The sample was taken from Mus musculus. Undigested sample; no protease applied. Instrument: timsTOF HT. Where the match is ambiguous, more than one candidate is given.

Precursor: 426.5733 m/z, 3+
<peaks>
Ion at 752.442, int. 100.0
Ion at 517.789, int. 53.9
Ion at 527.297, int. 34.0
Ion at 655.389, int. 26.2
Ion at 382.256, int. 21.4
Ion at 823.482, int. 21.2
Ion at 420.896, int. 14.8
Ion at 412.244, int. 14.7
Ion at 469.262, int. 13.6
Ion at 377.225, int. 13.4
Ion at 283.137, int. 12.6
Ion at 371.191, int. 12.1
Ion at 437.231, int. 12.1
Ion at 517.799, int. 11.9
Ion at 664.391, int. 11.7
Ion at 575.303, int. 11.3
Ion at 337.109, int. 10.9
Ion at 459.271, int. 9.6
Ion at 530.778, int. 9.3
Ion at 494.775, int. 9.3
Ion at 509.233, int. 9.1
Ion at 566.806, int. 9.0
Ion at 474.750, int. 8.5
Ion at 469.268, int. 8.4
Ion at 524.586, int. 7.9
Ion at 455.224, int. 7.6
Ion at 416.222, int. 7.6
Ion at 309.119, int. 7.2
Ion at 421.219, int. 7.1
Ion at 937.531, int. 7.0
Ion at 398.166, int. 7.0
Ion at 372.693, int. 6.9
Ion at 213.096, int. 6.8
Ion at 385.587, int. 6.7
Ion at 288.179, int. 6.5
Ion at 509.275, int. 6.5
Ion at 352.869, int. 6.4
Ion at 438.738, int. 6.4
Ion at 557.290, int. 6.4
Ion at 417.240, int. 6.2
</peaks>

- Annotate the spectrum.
  371.191 -> y4, 527.297 -> y5, 655.389 -> y6, 752.442 -> y7, 823.482 -> y8, 412.244 -> y8++, 937.531 -> y9, 469.262 -> y9++, 517.789 -> y10++, 575.303 -> y11++, 455.224 -> b4, 509.275 -> y5-H2O, 509.233 -> b5-NH3, 420.896 -> parent-NH3+++, 382.256 -> int(PKR), 398.166 -> int(DPNA), 664.391 -> int(PNAPKR)

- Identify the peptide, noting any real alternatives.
  KDPNAPKRPPSA
Conf.: confident

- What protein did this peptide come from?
  High mobility group protein B1 (Hmgb1, P63158), residues 90 to 101; number of other genes with the same peptide: 1.

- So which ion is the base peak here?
  m/z 752.442 represents y7, namely the last 7 residues (PKRPPSA), charge 1+.

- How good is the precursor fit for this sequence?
  The m/z calculates to 426.5702, so the error is +7.3 ppm.

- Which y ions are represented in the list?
  y4, y5, y6, y7, y8, y9, y10 and y11.